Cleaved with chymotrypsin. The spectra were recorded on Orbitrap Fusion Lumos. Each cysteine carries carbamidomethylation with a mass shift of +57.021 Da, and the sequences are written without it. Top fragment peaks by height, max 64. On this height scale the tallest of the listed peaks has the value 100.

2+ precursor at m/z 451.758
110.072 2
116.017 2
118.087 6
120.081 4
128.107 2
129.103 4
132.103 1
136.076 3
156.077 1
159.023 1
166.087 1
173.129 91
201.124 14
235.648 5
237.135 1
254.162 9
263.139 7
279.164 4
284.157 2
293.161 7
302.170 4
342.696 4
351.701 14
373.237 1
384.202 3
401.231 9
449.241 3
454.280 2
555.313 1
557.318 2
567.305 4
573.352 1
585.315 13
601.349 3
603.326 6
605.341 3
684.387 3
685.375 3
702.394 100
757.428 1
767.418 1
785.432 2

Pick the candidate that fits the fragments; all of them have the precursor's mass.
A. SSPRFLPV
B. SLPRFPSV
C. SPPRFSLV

B, which is SLPRFPSV. The matched b and y ions number 2 for A, 10 for B and 4 for C.

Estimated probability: 99%
Annotated peaks: y1 at 118.09 | Imm-F at 120.08 | a2 at 173.13 | b2 at 201.12 | internal PR at 254.16 | y3 at 302.17 | y6-H2O++ at 342.70 | y6++ at 351.70 | internal PRF at 401.23 | y4 at 449.24 | b4 at 454.28 | a5 at 573.35 | internal PRFPS at 585.32 | b5 at 601.35 | y5 at 605.34 | y6-H2O at 684.39 | y6-NH3 at 685.38 | y6 at 702.39 | b7-H2O at 767.42 | b7 at 785.43